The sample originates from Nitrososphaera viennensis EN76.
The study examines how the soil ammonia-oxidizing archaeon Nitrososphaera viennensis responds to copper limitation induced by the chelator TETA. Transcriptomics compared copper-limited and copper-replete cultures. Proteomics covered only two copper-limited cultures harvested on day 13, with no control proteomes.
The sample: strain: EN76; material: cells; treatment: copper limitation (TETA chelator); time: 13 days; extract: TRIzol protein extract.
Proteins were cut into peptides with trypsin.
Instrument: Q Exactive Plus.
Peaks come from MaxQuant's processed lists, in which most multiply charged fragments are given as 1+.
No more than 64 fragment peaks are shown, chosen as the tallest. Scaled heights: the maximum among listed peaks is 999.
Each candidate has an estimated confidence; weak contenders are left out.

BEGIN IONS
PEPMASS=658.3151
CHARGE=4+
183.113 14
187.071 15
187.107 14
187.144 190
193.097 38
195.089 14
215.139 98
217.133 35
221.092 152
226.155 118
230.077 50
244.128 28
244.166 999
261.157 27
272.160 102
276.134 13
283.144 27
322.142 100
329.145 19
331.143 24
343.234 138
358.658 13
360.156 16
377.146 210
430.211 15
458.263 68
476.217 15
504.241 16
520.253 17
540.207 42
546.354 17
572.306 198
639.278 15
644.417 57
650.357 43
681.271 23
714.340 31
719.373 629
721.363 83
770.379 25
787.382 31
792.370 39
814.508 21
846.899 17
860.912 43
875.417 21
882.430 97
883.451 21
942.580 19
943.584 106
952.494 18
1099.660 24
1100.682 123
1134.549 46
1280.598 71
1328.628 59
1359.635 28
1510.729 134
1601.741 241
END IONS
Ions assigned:
244.166	y2 +PK
343.234	y3 +V
458.263	y4 +D
572.306	y5 +N
719.373	y6 +F
882.430	y7 +Y
1359.635	y11
770.379	y19³⁺
221.092	b2 +YG
322.142	b3 +T
1134.549	b10
1328.628	b12 +HG
721.363	b13²⁺ +I
1601.741	b14 +C[Carbamidomethyl]
226.155	y2-H2O
792.370	b7-NH3
193.097	a2
195.089	int HG
230.077	int ND
244.128	int DK
329.145	int NDV
331.143	int GIC[Carbamidomethyl]
360.156	int PFD
377.146	int FND
476.217	int FNDV
540.207	int YFND
Best hit: YGTPFDKEPVHGIC[Carbamidomethyl]FYFNDVPK
Certainty: 99%
Molecular formula: C124H172N28O34S
Calculated monoisotopic mass: 2629.2311 Da
Error: +0.1 ppm
Share of listed intensity explained: 71%
Bond coverage: 13 of 21
From protein: Uncharacterized protein (NVIE_015510, A0A060HKN1)
Location: 15-36
Organism: Nitrososphaera viennensis
Order taken from the database: Y1-G2, P4-V10, P21-K22